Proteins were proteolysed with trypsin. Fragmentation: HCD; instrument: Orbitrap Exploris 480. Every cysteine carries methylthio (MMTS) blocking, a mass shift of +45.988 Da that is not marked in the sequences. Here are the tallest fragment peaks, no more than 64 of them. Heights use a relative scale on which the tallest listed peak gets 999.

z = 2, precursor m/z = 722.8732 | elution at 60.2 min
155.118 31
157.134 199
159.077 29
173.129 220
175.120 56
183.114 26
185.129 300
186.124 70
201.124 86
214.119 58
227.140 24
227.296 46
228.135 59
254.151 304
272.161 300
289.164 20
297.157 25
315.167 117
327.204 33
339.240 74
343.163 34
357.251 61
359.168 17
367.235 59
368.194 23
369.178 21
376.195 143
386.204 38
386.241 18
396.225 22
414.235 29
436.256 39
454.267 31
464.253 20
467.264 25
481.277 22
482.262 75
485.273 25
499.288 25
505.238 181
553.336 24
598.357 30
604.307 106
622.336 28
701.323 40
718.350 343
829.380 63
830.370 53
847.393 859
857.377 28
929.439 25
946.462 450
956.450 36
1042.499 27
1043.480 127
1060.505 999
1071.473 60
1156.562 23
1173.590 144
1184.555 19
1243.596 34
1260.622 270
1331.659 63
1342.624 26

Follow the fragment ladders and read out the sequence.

For precursor m/z 722.8732 and charge 2+: neutral mass 1443.732 Da.

Stepping through the y ions from the C-terminus, beginning from water plus a proton (19.018):
y1 175.120: +156.102 = R
y2 289.164: +114.044 = N
y3 376.195: +87.031 = S
y4 505.238: +129.043 = E
y5 604.307: +99.069 = V
y6 718.350: +114.043 = N
y7 847.393: +129.043 = E
y8 946.462: +99.069 = V
y9 1060.505: +114.043 = N
y10 1173.590: +113.085 = L/I
y11 1260.622: +87.032 = S
y12 1331.659: +71.037 = A
What is left from the last y ion to MH+: 113.08 = L/I

Starting from a proton (1.007), the b series reads from the N-terminus:
b2 185.129: +184.122 = a gap (could be A + L/I, in either order)
b3 272.161: +87.032 = S
b5 499.288: +227.127 = a gap (could be A + R, or L/I + N, or Q + V, in either order)
b6 598.357: +99.069 = V

The matched peptide is LASINVENVESNR, calculated mass 1443.732 Da. The ladders do not distinguish L from I.

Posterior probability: 99%
Assigned peaks:
m/z 1060.505: y(9)
m/z 847.393: y(7)
m/z 946.462: y(8)
m/z 718.350: y(6)
m/z 254.151: b(3)-H2O
m/z 185.129: b(2)
m/z 272.161: b(3)
m/z 1260.622: y(11)
m/z 173.129: SI-CO internal
m/z 157.134: a(2)
m/z 505.238: y(4)
m/z 1173.590: y(10)
m/z 376.195: y(3)
m/z 1043.480: y(9)-NH3
m/z 315.167: SIN internal
m/z 604.307: y(5)
m/z 201.124: SI internal
m/z 482.262: b(5)-NH3
m/z 186.124: NV-CO internal
m/z 1331.659: y(12)
m/z 829.380: y(7)-H2O
m/z 228.135: IN internal
m/z 367.235: b(4)-H2O
m/z 214.119: NV internal
m/z 175.120: y(1)
m/z 830.370: y(7)-NH3
m/z 701.323: y(6)-NH3
m/z 386.204: ASIN internal
m/z 1243.596: y(11)-NH3
m/z 343.163: NVE internal
m/z 327.204: INV internal
m/z 598.357: b(6)
m/z 159.077: AS internal
m/z 414.235: SINV internal
m/z 1042.499: y(9)-H2O
m/z 183.114: SI-H2O internal
m/z 297.157: SIN-H2O internal
m/z 929.439: y(8)-NH3
m/z 499.288: b(5)
m/z 481.277: b(5)-H2O
m/z 289.164: y(2)
m/z 359.168: y(3)-NH3